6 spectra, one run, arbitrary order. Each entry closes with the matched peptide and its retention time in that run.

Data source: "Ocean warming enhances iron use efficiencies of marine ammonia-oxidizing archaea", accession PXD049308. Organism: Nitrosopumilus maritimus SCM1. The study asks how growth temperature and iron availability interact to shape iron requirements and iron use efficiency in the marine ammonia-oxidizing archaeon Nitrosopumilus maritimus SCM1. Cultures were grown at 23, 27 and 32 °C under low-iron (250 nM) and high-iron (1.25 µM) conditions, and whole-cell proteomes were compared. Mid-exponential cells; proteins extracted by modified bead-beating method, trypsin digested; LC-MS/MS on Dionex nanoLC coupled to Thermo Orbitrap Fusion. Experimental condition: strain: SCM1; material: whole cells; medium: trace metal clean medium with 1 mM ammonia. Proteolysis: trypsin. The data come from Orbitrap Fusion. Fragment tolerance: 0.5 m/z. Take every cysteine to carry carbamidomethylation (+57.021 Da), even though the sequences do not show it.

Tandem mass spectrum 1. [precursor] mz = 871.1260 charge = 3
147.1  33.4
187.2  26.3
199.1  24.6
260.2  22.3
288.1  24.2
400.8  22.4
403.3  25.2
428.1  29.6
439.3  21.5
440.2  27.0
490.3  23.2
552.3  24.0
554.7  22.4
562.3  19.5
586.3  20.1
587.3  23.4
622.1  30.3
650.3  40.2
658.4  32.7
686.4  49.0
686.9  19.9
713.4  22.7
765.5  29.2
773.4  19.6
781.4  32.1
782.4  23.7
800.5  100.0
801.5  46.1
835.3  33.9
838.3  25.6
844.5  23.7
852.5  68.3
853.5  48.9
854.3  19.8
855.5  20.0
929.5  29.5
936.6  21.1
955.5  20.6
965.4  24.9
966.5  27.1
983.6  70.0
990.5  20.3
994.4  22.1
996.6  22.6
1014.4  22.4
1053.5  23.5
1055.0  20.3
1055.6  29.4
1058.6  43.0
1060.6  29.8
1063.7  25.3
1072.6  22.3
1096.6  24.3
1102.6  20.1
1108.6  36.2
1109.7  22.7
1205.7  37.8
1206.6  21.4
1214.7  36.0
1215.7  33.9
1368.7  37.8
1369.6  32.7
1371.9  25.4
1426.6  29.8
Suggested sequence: IISSQEPVEIFYFEEPTIQTIK
Conf.: 99%
Close rivals: none
Fragment annotation: 147.1 (y1+), 260.2 (y2+), 400.8 (y7++), 622.1 (b11++), 658.4 (b6+), 800.5 (y7+), 801.5 (y7+ isotope), 929.5 (y8+), 966.5 (b9-NH3+), 983.6 (b9+), 996.6 (b17-H2O++), 1058.6 (y9+), 1096.6 (b10+), 1205.7 (y10+), 1206.6 (y10+ isotope), 1368.7 (y11+), 1369.6 (y11+ isotope)
Recorded at 48.6 min

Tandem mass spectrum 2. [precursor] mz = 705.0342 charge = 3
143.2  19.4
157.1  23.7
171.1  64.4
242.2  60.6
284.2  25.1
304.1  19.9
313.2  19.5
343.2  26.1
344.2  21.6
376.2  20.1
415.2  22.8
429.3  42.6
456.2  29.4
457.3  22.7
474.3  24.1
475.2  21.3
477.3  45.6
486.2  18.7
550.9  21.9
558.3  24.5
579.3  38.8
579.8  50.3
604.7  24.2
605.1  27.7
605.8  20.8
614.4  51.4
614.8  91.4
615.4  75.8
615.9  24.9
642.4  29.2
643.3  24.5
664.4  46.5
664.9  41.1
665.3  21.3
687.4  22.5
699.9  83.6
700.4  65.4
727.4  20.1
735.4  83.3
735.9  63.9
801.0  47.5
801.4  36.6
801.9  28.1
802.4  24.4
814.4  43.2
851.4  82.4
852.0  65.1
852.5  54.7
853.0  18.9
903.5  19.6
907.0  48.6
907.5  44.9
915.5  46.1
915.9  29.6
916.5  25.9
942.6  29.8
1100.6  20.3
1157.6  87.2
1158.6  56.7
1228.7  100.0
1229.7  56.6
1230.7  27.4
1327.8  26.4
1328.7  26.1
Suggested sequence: VAIQTMAAVAGGTQSLHTNSR
Conf.: 99%
Close rivals: none
Fragment annotation: 143.2 (a2+), 157.1 (y1-H2O+), 171.1 (b2+), 284.2 (b3+), 376.2 (y3+), 477.3 (y4+), 550.9 (y10++), 579.3 (y11++), 614.4 (y5+), 614.8 (y12++), 664.4 (y13++), 687.4 (a7+), 699.9 (y14++), 727.4 (y6+), 735.4 (y15++), 801.0 (y16++), 814.4 (y7+), 851.4 (y17++), 915.5 (y18++), 942.6 (y8+), 1100.6 (y10+), 1157.6 (y11+), 1158.6 (y11+ isotope), 1228.7 (y12+), 1229.7 (y12+ isotope), 1327.8 (y13+), 1328.7 (y13+ isotope)
Recorded at 23.5 min

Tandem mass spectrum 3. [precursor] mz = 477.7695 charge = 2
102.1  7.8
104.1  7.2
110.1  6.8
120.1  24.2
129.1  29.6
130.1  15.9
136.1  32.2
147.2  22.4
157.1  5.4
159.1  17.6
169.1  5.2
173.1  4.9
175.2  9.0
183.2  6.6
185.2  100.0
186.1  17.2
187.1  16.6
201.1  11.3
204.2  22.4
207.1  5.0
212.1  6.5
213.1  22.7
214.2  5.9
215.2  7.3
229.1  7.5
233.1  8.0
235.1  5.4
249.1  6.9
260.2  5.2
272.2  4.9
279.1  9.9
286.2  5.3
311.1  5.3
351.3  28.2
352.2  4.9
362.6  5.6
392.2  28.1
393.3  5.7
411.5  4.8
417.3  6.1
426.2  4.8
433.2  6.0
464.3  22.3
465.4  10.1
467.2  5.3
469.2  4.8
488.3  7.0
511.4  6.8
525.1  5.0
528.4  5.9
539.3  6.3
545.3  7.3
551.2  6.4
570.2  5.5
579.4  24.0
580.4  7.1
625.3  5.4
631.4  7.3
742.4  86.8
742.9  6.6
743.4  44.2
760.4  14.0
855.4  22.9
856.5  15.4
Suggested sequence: VLYDLFGK
Conf.: 99%
Close rivals: none
Fragment annotation: 120.1 (immonium F), 129.1 (y1-H2O+), 136.1 (immonium Y), 147.2 (y1+), 185.2 (a2+), 204.2 (y2+), 213.1 (b2+), 351.3 (y3+), 352.2 (y3+ isotope), 464.3 (y4+), 579.4 (y5+), 580.4 (y5+ isotope), 742.4 (y6+), 855.4 (y7+), 856.5 (y7+ isotope)
Recorded at 34.6 min

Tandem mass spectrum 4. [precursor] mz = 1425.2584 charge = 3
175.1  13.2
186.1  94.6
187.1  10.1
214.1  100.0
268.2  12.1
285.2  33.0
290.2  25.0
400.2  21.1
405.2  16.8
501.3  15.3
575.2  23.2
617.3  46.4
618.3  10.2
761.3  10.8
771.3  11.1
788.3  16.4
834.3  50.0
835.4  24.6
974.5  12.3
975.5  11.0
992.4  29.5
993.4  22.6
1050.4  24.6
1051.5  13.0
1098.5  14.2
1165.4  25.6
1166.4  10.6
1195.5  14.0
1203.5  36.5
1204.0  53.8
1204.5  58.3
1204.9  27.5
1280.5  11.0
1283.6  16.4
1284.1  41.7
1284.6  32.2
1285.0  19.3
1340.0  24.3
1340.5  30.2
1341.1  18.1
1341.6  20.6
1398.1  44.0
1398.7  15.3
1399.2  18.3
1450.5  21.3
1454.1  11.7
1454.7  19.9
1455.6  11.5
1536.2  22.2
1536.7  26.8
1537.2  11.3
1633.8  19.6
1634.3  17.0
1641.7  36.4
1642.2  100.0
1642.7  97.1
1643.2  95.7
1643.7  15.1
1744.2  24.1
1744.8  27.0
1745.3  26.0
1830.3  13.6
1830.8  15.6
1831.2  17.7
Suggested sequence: NVADTDGDGFPDYLDLCPNRPETFNGIDDTDGCPDDDR
Conf.: 99%
Close rivals: none
Fragment annotation: 175.1 (y1+), 186.1 (a2+), 214.1 (b2+), 268.2 (b3-NH3+), 285.2 (b3+), 290.2 (y2+), 400.2 (b4+), 405.2 (y3+), 501.3 (b5+), 617.3 (y5+), 618.3 (y5+ isotope), 771.3 (b8-NH3+), 788.3 (b8+), 834.3 (y7+), 835.4 (y7+ isotope), 974.5 (b10-H2O+), 992.4 (b10+), 993.4 (b10+ isotope), 1050.4 (y9+), 1051.5 (y9+ isotope), 1165.4 (y10+), 1166.4 (y10+ isotope), 1203.5 (y21++), 1204.5 (b12+), 1280.5 (y11+), 1283.6 (y22++), 1340.5 (y23++), 1450.5 (y13+), 1454.1 (y25++), 1641.7 (y28++), 1744.2 (y30++)
Recorded at 41.0 min

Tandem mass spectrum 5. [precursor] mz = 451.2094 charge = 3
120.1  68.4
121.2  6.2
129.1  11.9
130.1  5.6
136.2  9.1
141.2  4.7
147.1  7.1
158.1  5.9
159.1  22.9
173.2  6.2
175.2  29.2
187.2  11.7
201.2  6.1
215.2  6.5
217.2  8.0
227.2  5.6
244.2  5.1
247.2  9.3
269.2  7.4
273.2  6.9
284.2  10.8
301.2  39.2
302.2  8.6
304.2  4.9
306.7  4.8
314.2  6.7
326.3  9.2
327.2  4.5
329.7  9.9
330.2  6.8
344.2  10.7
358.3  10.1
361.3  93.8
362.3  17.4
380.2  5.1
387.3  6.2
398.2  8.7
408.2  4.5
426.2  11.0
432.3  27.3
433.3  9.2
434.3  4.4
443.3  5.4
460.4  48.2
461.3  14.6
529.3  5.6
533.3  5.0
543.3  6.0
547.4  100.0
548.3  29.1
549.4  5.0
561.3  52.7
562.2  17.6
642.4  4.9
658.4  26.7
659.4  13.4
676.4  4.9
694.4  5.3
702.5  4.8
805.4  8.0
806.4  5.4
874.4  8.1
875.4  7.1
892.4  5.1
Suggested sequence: YHMEPFSVGER
Conf.: 99%
Close rivals: none
Fragment annotation: 120.1 (immonium F), 136.2 (immonium Y), 175.2 (y1+), 273.2 (a2+), 301.2 (b2+), 304.2 (y2+), 329.7 (b5++), 344.2 (y3-NH3+), 361.3 (y3+), 362.3 (y3+ isotope), 432.3 (b3+), 433.3 (b3+ isotope), 443.3 (y4-NH3+), 460.4 (y4+), 461.3 (y4+ isotope), 529.3 (y5-H2O+), 533.3 (a4+), 543.3 (b4-H2O+), 547.4 (y5+), 548.3 (y5+ isotope), 561.3 (b4+), 562.2 (b4+ isotope), 658.4 (b5+), 659.4 (b5+ isotope), 676.4 (y6-H2O+), 694.4 (y6+), 805.4 (b6+), 874.4 (b7-H2O+), 892.4 (b7+)
Recorded at 21.0 min

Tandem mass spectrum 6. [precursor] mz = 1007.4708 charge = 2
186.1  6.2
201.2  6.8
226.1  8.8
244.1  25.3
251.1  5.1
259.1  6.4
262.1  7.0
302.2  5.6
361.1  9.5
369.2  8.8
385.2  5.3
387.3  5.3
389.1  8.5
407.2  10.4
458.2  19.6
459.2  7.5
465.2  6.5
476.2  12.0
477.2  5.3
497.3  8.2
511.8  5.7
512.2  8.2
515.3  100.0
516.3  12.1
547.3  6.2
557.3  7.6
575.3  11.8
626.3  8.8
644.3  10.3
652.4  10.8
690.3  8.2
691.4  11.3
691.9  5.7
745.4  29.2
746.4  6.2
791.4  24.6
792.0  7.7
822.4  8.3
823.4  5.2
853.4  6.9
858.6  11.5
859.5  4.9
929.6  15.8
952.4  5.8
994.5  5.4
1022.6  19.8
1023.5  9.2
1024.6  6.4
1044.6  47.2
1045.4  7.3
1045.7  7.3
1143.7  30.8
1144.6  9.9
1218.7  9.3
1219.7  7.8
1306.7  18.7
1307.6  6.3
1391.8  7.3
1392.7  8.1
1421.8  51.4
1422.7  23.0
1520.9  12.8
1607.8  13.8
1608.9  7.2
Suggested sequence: ENYSVDYVDAITEPGVDK
Conf.: 99%
Close rivals: none
Fragment annotation: 226.1 (b2-H2O+), 244.1 (b2+), 262.1 (y2+), 361.1 (y3+), 389.1 (b3-H2O+), 407.2 (b3+), 465.2 (y9++), 476.2 (b4-H2O+), 497.3 (y5-H2O+), 515.3 (y5+), 516.3 (y5+ isotope), 575.3 (b5-H2O+), 626.3 (y6-H2O+), 644.3 (y6+), 690.3 (b6-H2O+), 691.4 (b6-NH3+), 745.4 (y7+), 746.4 (y7+ isotope), 853.4 (b7-H2O+), 858.6 (y8+), 859.5 (y8+ isotope), 929.6 (y9+), 952.4 (b8-H2O+), 1044.6 (y10+), 1143.7 (y11+), 1144.6 (y11+ isotope), 1306.7 (y12+), 1307.6 (y12+ isotope), 1421.8 (y13+), 1422.7 (y13+ isotope), 1520.9 (y14+), 1607.8 (y15+), 1608.9 (y15+ isotope)
Recorded at 32.2 min